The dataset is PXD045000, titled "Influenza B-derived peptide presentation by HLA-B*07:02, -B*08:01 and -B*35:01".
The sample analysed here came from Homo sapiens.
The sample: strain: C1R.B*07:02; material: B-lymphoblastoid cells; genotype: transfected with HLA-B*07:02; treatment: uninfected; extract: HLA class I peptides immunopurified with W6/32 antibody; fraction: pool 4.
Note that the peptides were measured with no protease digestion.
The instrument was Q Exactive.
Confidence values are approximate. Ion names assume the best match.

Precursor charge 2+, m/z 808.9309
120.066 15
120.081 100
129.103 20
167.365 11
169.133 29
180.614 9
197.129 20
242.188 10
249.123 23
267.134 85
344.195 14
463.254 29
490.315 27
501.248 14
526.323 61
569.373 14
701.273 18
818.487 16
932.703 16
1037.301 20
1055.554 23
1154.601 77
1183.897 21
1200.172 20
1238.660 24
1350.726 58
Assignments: 120.066 y1 +T, 267.134 y2 +F, 463.254 y4 +PV, 242.188 b2 +IK, 569.373 b5 +VLD, 1154.601 b10, 1350.726 b12 +PV, 249.123 y2-18, 169.133 internal PV-28, 197.129 internal PV, 344.195 internal PVF, 120.081 imm F
Proposed sequence: IKVLDINDNEPVFT
Est. probability: 0.90
Mods: none | Mass error: +0.9 ppm | Matched intensity: 61% | Bond coverage: 5 of 13 | From protein: Desmoglein-2 (DSG2, Q14126) | Measured neutral mass: 1615.847 Da